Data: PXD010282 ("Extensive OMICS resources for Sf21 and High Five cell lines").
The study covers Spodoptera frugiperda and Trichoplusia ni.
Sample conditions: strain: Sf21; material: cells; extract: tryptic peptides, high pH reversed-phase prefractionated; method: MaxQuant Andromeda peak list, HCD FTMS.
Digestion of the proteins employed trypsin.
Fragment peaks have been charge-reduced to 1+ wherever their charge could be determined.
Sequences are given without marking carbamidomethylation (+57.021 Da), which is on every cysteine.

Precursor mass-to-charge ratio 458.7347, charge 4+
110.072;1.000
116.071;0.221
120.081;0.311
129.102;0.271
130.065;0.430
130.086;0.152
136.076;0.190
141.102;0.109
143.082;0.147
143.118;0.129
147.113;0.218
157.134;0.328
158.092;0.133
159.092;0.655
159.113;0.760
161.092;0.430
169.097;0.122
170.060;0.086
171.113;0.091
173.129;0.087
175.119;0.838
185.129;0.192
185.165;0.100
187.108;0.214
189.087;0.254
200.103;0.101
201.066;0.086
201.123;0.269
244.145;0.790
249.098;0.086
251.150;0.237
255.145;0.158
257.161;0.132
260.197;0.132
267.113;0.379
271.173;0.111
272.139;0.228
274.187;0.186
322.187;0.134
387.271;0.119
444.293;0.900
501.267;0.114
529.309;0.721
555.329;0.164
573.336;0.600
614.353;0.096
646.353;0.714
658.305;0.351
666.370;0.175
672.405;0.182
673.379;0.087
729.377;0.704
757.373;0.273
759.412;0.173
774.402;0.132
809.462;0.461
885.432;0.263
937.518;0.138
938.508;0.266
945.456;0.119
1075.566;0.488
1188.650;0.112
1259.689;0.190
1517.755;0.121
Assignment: TSPATHHNVQWEGLVR - 0.99
Elemental formula: C80H122N26O24
Calculated mass: 1830.9125 Da
Error: -1.5 ppm
Intensity explained: 37%
Cleavages seen: 8 of 15
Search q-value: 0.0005
Measured neutral mass: 1830.910 Da
Order taken from the database: T1-S2, P3-V9
Assigned peaks:
110.072;1.000 = H immonium
116.071;0.221 = unknown
120.081;0.311 = unknown
129.102;0.271 = unknown
130.065;0.430 = unknown
130.086;0.152 = unknown
136.076;0.190 = unknown
141.102;0.109 = unknown
143.082;0.147 = unknown
143.118;0.129 = unknown
147.113;0.218 = unknown
157.134;0.328 = unknown
158.092;0.133 = y1-NH3+
159.092;0.655 = W immonium
159.113;0.760 = unknown
161.092;0.430 = a2+
169.097;0.122 = unknown
170.060;0.086 = unknown
171.113;0.091 = unknown
173.129;0.087 = unknown
175.119;0.838 = y1+
185.129;0.192 = unknown
185.165;0.100 = unknown
187.108;0.214 = unknown
189.087;0.254 = b2+
200.103;0.101 = unknown
201.066;0.086 = unknown
201.123;0.269 = unknown
244.145;0.790 = unknown
249.098;0.086 = unknown
251.150;0.237 = unknown
255.145;0.158 = unknown
257.161;0.132 = y2-NH3+
260.197;0.132 = unknown
267.113;0.379 = unknown
271.173;0.111 = unknown
272.139;0.228 = unknown
274.187;0.186 = y2+
322.187;0.134 = unknown
387.271;0.119 = y3+
444.293;0.900 = y4+
501.267;0.114 = unknown
529.309;0.721 = unknown
555.329;0.164 = y5-H2O+
573.336;0.600 = y5+
614.353;0.096 = unknown
646.353;0.714 = unknown
658.305;0.351 = internal PATHHN
666.370;0.175 = unknown
672.405;0.182 = unknown
673.379;0.087 = unknown
729.377;0.704 = y12-H2O++
757.373;0.273 = unknown
759.412;0.173 = y6+
774.402;0.132 = unknown
809.462;0.461 = unknown
885.432;0.263 = unknown
937.518;0.138 = unknown
938.508;0.266 = unknown
945.456;0.119 = b9+
1075.566;0.488 = unknown
1188.650;0.112 = unknown
1259.689;0.190 = unknown
1517.755;0.121 = unknown